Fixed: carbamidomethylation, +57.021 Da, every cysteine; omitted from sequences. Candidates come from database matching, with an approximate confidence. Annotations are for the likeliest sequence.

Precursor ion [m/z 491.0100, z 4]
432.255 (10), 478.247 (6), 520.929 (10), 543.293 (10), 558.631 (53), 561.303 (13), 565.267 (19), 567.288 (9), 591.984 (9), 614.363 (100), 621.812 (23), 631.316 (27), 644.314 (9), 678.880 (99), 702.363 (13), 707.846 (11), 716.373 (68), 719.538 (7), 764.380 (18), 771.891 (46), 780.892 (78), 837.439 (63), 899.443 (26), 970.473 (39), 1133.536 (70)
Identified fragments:
* 432.255 = y(3) +WVK
* 561.303 = y(4) +E
* 899.443 = y(7) +NSH
* 970.473 = y(8) +A
* 1133.536 = y(9) +Y
* 631.316 = y(10)++ +K
* 716.373 = y(12)++ +GL
* 780.892 = y(13)++ +E
* 520.929 = y(13)+++
* 837.439 = y(14)++ +L
* 558.631 = y(14)+++
* 543.293 = y(4)-H2O
* 707.846 = y(12)-NH3++
* 771.891 = y(13)-H2O++
Candidate: STVLEGLKYANSHEWVK (99%)
Modifications: none; Formula: C89H137N23O27; Theoretical neutral mass: 1960.0054 Da; Matched intensity: 63%; Bonds covered: 9 of 16; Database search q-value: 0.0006; Protein match: Glycine cleavage system H protein 1, mitochondrial (GDH1, P25855); Protein positions: 35-51; Organism: Arabidopsis thaliana; Measured neutral mass: 1960.011 Da; Termini: one end was not made by the enzyme; Order not fixed by the main ion series: S1-V3, G6-L7, N11-H13, W15-K17

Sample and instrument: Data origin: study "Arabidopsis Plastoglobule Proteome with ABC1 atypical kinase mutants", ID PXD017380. The sample was obtained from Arabidopsis thaliana. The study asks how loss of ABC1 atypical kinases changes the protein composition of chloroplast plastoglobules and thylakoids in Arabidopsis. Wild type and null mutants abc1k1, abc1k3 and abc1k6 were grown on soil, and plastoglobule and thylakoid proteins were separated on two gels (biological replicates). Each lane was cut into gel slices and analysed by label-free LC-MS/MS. Thylakoids pelleted from leaf homogenate; plastoglobules released by sonication and floated on sucrose, lyophilized; SDS-PAGE, lanes cut into 7 or 9 slices, in-gel trypsin digestion; label-free nano-LC-MS/MS on Q Exactive. Sample conditions: strain: Col-0; time: 2.5 weeks growth; medium: soil, 16 hour photoperiod. Protein digestion was performed with trypsin. The measurements were made on Q Exactive.